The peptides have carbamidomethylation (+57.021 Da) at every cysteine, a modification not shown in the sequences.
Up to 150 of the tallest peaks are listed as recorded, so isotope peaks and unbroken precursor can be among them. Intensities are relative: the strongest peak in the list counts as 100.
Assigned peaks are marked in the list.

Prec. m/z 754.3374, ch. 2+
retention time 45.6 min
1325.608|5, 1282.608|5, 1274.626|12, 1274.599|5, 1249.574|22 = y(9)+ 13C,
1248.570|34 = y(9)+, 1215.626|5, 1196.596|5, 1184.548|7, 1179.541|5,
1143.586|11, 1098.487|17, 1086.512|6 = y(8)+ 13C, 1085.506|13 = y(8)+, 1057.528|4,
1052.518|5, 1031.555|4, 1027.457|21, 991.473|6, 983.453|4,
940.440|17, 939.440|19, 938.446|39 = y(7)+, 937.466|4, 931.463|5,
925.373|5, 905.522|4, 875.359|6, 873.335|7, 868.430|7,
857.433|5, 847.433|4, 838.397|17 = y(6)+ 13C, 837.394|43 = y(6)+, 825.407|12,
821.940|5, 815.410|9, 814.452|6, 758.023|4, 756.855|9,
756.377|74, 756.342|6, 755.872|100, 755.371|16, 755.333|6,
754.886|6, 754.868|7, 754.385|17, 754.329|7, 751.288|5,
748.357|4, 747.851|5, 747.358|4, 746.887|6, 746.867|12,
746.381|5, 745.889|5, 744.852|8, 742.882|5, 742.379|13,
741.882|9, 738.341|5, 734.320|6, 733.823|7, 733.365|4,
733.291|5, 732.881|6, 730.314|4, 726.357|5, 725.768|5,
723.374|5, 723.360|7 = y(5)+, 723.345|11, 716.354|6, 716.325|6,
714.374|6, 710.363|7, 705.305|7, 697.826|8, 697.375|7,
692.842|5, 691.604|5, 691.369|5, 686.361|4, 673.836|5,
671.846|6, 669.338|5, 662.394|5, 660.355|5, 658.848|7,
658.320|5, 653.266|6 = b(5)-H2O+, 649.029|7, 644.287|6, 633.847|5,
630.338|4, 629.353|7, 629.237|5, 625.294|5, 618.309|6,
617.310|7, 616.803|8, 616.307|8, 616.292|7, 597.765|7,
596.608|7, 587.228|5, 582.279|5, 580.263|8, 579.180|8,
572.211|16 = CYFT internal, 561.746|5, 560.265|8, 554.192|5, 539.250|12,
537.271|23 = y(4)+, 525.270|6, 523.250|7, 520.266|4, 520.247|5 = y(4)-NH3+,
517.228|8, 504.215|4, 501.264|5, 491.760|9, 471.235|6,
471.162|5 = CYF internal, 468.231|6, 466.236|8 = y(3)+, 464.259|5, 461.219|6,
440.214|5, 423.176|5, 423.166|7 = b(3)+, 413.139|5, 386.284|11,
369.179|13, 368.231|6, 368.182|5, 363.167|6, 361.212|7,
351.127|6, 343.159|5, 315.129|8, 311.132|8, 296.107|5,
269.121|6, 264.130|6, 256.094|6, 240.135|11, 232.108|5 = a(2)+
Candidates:
* VCYFTNWAQYR | very high, 99%
Modifications: only the fixed ones; Elemental formula: C70H94N18O18S; Precursor error: -7.4 ppm; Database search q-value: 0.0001; Neutral mass: 1506.660 Da; Termini: one end was not made by the enzyme

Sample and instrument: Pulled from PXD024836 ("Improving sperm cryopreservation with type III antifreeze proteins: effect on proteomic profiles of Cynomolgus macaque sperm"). The sample: organism: Macaca fascicularis; material: sperm. The protease used was trypsin. Which instrument? timsTOF Pro.